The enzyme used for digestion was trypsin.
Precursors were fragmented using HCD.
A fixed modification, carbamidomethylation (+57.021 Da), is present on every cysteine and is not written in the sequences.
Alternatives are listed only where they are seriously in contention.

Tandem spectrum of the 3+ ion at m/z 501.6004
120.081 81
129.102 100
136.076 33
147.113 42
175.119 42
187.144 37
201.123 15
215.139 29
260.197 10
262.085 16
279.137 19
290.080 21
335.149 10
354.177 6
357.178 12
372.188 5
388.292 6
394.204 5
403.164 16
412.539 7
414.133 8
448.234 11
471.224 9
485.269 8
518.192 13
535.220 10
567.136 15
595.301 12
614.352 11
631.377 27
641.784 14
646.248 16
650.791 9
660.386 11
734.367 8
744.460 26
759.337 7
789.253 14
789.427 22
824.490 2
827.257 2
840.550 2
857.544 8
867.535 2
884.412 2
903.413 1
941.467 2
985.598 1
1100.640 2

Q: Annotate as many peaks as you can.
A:
129.102 y1-H2O
147.113 y1
631.377 y5
744.460 y6
290.080 b2
646.248 b5
262.085 a2
403.164 b3
518.192 b4
357.178 internal-LDQ
614.352 y5-NH3
260.197 y2
485.269 internal-LQDK
857.544 y7
759.337 b6
388.292 y3
372.188 internal-QDK
1100.640 y9
985.598 y8

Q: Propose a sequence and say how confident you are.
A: CELDQLLQDKIK - 0.99

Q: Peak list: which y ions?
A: y1, y2, y3, y5, y6, y7, y8 and y9.

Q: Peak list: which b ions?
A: b2, b3, b4, b5 and b6.

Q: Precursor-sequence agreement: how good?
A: Error in ppm: -1.1 (calculated m/z 501.6010).